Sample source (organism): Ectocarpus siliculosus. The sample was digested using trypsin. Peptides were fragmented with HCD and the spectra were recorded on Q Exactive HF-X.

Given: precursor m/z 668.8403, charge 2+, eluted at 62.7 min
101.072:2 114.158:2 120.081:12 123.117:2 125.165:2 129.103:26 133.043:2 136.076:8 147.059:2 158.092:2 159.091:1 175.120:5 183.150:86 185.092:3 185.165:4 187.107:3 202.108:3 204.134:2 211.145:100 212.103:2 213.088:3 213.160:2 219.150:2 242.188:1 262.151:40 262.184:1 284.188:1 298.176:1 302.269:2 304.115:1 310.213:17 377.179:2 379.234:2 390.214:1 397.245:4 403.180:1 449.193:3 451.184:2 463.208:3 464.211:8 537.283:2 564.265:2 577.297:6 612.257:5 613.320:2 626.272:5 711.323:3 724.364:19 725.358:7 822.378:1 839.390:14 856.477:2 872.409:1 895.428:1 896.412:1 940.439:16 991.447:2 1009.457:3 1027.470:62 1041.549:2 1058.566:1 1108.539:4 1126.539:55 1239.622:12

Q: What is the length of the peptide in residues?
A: Residues: 12.

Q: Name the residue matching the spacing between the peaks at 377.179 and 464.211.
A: The peaks are 87.032 apart, matching serine (S) with residue mass 87.032.

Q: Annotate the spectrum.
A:
211.145: b2
183.150: a2
1027.470: y9
1126.539: y10
262.151: y2
724.364: y6
310.213: b3
940.439: y8
839.390: y7
1239.622: y11
120.081: F immonium
464.211: y4
577.297: y5
175.120: y1
397.245: b4
185.165: int LV-CO
1009.457: y9-H2O
187.107: int VS
377.179: y3
613.320: b6
213.160: int LV
451.184: int STDF
379.234: b4-H2O
158.092: y1-NH3
403.180: int VSTD
304.115: int STD

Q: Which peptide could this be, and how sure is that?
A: PLVSTDFISDSR
Assignment confidence: 0.99

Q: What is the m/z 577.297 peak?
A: mz=577.297; ion=y5; description=the last 5 residues (ISDSR), charge 1+

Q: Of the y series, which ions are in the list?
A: y1, y2, y3, y4, y5, y6, y7, y8, y9, y10 and y11.

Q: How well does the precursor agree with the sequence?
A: Referenced to the computed m/z of 668.8408, the error is -0.7 ppm.